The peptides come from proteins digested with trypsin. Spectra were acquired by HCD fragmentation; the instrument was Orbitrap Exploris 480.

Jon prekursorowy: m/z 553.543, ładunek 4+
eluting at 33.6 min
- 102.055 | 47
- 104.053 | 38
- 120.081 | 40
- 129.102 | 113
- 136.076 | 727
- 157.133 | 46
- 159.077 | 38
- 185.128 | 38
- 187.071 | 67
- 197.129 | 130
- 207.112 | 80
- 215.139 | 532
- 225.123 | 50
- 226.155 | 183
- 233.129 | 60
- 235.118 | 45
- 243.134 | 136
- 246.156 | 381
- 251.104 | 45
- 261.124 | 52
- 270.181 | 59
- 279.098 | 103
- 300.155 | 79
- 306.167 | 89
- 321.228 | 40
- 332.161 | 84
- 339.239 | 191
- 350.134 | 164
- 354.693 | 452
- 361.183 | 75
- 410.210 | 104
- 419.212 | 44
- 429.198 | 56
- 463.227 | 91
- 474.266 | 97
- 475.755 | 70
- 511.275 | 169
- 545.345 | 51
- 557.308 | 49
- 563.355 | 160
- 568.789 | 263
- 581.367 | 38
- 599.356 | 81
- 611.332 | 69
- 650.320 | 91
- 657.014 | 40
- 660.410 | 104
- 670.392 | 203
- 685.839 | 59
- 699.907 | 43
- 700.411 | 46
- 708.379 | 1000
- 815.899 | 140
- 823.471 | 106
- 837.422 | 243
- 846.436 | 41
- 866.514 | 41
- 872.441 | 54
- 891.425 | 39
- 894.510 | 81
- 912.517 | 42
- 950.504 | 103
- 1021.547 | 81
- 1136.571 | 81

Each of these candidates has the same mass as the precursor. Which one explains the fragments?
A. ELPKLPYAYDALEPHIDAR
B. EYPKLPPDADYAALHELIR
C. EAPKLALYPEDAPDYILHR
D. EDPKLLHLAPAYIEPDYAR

Option A: ELPKLPYAYDALEPHIDAR.

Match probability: 99%
Marked peaks:
m/z 102.055: a1
m/z 136.076: Y immonium
m/z 157.133: internal-AL-CO
m/z 159.077: internal-DA-CO
m/z 185.128: internal-AL
m/z 187.071: internal-DA
m/z 215.139: a2
m/z 225.123: b2-H2O
m/z 226.155: internal-PK
m/z 233.129: internal-PY-CO
m/z 235.118: internal-PH
m/z 243.134: b2
m/z 246.156: y2
m/z 251.104: internal-YD-CO
m/z 261.124: internal-PY
m/z 279.098: internal-YD
m/z 300.155: internal-DAL
m/z 306.167: y5++
m/z 332.161: internal-PYA
m/z 339.239: internal-LPK
m/z 350.134: internal-AYD
m/z 354.693: y6++
m/z 361.183: y3
m/z 410.210: y7-H2O++
m/z 419.212: y7++
m/z 429.198: internal-DALE
m/z 463.227: internal-PHID
m/z 474.266: y4
m/z 475.755: y8++
m/z 511.275: y9++
m/z 563.355: b5-H2O
m/z 568.789: y10++
m/z 581.367: b5
m/z 599.356: internal-PKLPY
m/z 611.332: y5
m/z 650.320: y11++
m/z 657.014: y17+++
m/z 660.410: b6-H2O
m/z 670.392: internal-PKLPYA
m/z 685.839: y12++
m/z 708.379: y6
m/z 815.899: y14++
m/z 823.471: b7-H2O
m/z 837.422: y7
m/z 872.441: y15++
m/z 894.510: b8-H2O
m/z 912.517: b8
m/z 950.504: y8
m/z 1021.547: y9
m/z 1136.571: y10